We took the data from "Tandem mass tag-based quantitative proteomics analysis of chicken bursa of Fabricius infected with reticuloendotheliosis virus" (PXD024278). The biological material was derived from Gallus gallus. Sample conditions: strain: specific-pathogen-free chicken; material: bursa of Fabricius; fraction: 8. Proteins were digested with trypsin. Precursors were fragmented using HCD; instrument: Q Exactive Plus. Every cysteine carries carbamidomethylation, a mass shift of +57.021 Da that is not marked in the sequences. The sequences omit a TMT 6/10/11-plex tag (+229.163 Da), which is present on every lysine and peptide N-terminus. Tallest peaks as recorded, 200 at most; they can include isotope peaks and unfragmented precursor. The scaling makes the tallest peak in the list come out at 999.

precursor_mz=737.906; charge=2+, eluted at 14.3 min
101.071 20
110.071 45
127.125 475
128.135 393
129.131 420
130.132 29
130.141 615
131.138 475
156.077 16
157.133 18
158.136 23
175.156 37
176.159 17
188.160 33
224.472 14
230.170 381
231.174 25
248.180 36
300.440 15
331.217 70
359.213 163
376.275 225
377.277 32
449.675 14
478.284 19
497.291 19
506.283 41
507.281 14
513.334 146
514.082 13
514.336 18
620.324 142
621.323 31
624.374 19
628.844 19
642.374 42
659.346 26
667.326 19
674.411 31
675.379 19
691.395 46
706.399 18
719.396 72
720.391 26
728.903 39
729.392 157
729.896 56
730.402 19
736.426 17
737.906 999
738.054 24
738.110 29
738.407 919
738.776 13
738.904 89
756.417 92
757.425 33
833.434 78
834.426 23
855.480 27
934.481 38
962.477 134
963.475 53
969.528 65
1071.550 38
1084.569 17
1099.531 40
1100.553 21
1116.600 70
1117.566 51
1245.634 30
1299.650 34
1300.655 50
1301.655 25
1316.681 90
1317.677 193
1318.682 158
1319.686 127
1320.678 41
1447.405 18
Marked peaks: y1 (376.275), y2 (513.334), y3 (642.374), y4 (756.417), y5 (855.480), y6 (969.528), y7 (1116.600), b1 (359.213), b2 (506.283), b3 (620.324), b4 (719.396), b5 (833.434), b6 (962.477), b7 (1099.531), y4-H2O (738.407), a1 (331.217), a2 (478.284), a4 (691.395), a6 (934.481), parent-H2O 2+ (728.903), parent-NH3 2+ (729.392), parent 2+ (737.906), imm(H) (110.071), tag ion (230.170), tag reporter (127.125), tag reporter (128.135), tag reporter (129.131), tag reporter (130.132), tag reporter (130.141), tag reporter (131.138), tag ion iso1 (231.174), y1 iso1 (377.277), b2 iso1 (507.281), y2 iso1 (514.336), b3 iso1 (621.323), parent-NH3 2+ iso1 (729.896), parent-NH3 2+ iso2 (730.402), y4 iso1 (757.425), b6 iso1 (963.475)
Interpretation: EFNVNEHK
Assignment confidence: almost certain, 99%
Also possible: none in contention
Modified residues: only the fixed ones; Intensity explained: 81%; Cleavages seen: 7 of 7; Organism: Gallus gallus; Measured neutral mass: 1473.797 Da; Order taken from the database: none